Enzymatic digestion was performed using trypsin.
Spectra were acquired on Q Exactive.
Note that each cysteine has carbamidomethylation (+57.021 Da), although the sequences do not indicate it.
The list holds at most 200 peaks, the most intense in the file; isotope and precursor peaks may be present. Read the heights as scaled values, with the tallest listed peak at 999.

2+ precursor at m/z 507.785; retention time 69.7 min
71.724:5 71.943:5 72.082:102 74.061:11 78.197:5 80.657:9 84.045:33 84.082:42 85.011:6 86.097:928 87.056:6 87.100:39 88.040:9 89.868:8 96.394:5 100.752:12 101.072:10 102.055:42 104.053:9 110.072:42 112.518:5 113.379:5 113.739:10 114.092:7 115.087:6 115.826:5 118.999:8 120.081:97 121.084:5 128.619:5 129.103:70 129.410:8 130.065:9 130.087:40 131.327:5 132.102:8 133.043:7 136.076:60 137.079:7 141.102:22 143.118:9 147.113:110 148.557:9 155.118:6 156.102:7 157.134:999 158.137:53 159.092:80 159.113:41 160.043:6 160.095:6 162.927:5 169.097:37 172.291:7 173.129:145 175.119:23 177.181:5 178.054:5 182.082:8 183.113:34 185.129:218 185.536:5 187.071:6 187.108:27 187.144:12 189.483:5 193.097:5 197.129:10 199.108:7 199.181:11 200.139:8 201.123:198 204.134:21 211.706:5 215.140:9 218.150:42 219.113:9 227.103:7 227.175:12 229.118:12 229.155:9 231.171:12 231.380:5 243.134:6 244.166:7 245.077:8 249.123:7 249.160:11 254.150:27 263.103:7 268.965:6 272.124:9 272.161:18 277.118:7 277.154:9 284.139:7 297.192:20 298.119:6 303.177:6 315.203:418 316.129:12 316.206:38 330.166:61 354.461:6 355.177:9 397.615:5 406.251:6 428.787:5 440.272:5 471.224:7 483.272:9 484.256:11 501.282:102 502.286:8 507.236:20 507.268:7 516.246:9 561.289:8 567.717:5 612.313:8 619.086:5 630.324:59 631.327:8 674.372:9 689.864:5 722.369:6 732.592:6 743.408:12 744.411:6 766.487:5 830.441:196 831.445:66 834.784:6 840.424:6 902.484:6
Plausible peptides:
  AISLEWPAK, probability 0.99
Explained intensity: 77%
Cleavages seen: 7 of 8
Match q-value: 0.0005
Observed mass: 1013.555 Da
Order taken from the database: A1-I2
Peak assignments: 84.045 [imm(E-H2O)], 84.082 [imm(K-NH3)], 86.097 [imm(L/I)], 87.100 [imm(L/I) 13C], 102.055 [imm(E)], 129.103 [y1-H2O], 130.087 [y1-NH3], 141.102 [int. PA-CO], 147.113 [y1], 157.134 [a2], 158.137 [a2 13C], 159.092 [imm(W)], 160.095 [imm(W) 13C], 169.097 [int. PA], 185.129 [b2], 200.139 [y2-H2O], 201.123 [y2-NH3], 215.140 [int. LE-CO], 218.150 [y2], 243.134 [int. LE], 244.166 [a3], 254.150 [b3-H2O], 272.161 [b3], 284.139 [int. WP], 297.192 [y3-H2O], 298.119 [int. EW-H2O], 315.203 [y3], 316.129 [int. EW], 316.206 [y3 13C], 330.166 [int. SLE], 355.177 [int. WPA], 483.272 [y4-H2O], 484.256 [y4-NH3], 501.282 [y4], 502.286 [y4 13C], 516.246 [int. SLEW], 612.313 [y5-H2O], 630.324 [y5], 631.327 [y5 13C], 743.408 [y6], 744.411 [y6 13C], 830.441 [y7], 831.445 [y7 13C]